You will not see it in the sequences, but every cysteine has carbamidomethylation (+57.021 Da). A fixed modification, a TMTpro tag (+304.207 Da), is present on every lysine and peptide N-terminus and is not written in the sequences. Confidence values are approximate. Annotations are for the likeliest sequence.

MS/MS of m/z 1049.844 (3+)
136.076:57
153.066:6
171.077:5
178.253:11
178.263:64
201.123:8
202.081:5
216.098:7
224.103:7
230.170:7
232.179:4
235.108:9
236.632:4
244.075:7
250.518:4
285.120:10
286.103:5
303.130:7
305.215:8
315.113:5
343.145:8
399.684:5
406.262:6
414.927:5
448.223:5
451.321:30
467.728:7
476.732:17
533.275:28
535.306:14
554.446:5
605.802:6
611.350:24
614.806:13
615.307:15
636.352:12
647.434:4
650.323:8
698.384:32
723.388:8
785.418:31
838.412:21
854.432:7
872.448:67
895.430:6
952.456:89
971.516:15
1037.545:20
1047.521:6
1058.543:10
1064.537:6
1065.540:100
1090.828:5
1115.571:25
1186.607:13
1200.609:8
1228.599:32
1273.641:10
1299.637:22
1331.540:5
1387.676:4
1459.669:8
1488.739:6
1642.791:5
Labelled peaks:
| m/z | ion |
|---|---|
| 451.321 | y1 |
| 611.350 | y2 |
| 698.384 | y3 |
| 785.418 | y4 |
| 872.448 | y5 |
| 971.516 | y6 |
| 1058.543 | y7 |
| 1115.571 | y8 |
| 1186.607 | y9 |
| 1273.641 | y10 |
| 1387.676 | y11 |
| 1488.739 | y12 |
| 406.262 | b1 |
| 535.306 | b2 |
| 636.352 | b3 |
| 723.388 | b4 |
| 838.412 | b5 |
| 895.430 | b6 |
| 952.456 | b7 |
| 1065.540 | b8 |
| 1228.599 | b9 |
| 1299.637 | b10 |
| 1459.669 | b11 |
| 854.432 | y5-H2O |
| 1047.521 | b8-H2O |
| 1037.545 | a8 |
| 1200.609 | a9 |
| 201.123 | internal-TV |
| 202.081 | internal-NS |
| 216.098 | internal-TN |
| 235.108 | internal-YA |
| 285.120 | internal-TNS-H2O |
| 303.130 | internal-TNS |
| 136.076 | imm Y |
| 305.215 | whole tag |
Proposed sequence: TETSDGGLYACTVTNSAGSVSSSCK (prob. 99%)
Mods: only the fixed ones; Elemental formula: C116[13C]14H213N31[15N]4O50S2; Calculated monoisotopic mass: 3146.4993 Da; Backbone bonds with an ion: 23 of 24; From protein: Titin (Ttn, A2ASS6); Location: 34703-34727; Organism: Mus musculus; Observed mass: 3146.510 Da; Stretches of unproven order: T12-V13

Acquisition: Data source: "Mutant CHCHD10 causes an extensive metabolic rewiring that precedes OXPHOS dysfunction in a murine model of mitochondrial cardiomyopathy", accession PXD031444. Species: Mus musculus. Conditions of this sample: material: heart. Protease: trypsin. Spectra were recorded on Orbitrap Fusion Lumos using HCD fragmentation.